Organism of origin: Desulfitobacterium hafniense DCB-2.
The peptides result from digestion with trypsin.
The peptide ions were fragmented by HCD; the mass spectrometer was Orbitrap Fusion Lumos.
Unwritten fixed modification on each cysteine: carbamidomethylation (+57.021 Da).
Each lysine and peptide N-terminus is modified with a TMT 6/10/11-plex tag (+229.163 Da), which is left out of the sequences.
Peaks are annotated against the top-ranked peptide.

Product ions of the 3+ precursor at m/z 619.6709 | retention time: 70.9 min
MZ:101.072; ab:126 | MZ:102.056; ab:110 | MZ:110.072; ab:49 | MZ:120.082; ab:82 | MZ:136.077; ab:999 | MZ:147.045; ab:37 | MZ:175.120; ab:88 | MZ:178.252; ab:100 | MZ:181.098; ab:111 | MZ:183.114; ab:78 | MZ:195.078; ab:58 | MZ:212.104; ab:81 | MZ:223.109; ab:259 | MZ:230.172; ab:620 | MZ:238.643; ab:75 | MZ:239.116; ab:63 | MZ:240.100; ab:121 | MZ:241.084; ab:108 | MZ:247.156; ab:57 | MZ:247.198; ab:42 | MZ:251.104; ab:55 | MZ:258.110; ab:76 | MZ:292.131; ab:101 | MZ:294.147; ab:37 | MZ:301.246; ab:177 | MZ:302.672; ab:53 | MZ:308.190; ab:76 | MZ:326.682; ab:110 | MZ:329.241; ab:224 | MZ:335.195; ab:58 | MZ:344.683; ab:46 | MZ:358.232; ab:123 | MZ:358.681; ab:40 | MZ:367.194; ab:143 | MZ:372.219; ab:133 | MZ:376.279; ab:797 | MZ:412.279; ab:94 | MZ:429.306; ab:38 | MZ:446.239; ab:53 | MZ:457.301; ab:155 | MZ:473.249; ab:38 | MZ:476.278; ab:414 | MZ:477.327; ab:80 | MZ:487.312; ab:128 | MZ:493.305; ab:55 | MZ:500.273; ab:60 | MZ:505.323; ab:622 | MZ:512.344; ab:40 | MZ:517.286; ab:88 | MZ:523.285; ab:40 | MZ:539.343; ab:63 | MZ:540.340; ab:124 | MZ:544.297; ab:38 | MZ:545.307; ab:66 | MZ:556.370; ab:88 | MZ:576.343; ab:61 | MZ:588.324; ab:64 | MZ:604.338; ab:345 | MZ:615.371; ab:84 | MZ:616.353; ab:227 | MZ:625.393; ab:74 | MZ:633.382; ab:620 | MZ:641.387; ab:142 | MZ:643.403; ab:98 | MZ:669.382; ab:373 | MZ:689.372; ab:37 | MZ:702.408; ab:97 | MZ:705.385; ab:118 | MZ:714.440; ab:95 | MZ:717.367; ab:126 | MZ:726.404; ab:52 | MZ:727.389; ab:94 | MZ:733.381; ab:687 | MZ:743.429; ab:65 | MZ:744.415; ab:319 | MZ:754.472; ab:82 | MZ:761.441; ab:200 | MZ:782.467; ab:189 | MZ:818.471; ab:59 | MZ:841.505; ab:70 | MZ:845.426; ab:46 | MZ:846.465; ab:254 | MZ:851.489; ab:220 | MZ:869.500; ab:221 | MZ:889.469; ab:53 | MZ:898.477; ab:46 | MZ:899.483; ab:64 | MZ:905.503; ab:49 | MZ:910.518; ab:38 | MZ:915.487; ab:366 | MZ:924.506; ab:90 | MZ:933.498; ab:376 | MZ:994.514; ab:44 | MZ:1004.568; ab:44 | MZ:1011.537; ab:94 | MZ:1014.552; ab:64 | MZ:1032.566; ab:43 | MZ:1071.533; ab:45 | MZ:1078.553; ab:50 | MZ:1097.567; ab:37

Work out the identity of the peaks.
y_1 +K at 376.279; y_2 +E at 505.323; y_3 +Q at 633.382; y_4 +Q at 761.441; y_5 +Y at 924.506; y_6 +S at 1011.537; b_1 +V at 329.241; b_2 +M[Oxidation] at 476.278; b_3 +Q at 604.338; b_4 +E at 733.381; b_5 +L at 846.465; b_6 +S at 933.498; y_2-H2O at 487.312; y_3-H2O at 615.371; y_3-NH3 at 616.353; y_3-H2O^2 at 308.190; y_4-H2O at 743.429; y_4-NH3 at 744.415; y_4-H2O^2 at 372.219; y_6-NH3 at 994.514; b_2-CH4SO at 412.279; b_3-CH4SO at 540.340; b_4-CH4SO at 669.382; b_5-CH4SO at 782.467; b_6-CH4SO at 869.500; b_6-H2O at 915.487; b_7-CH4SO at 1032.566; b_7-H2O at 1078.553; a_1 at 301.246; a_3 at 576.343; a_4 at 705.385; a_5 at 818.471; a_6 at 905.503; internal-SY-CO at 223.109; internal-QE-H2O at 240.100; internal-SY at 251.104; internal-QE at 258.110; internal-YQ at 292.131; imm Q at 101.072; imm E at 102.056; imm Y at 136.077; tag ion at 230.172

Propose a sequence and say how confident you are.
VM[Oxidation]QELSYQQEK (confidence 0.99)

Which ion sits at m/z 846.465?
mz=846.465; ion=b_5; description=the first 5 residues (VMQEL), charge 1+

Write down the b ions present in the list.
b1, b2, b3, b4, b5 and b6.

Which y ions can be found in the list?
y1, y2, y3, y4, y5 and y6.

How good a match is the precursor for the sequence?
+8.2 ppm, based on a calculated m/z of 619.6658.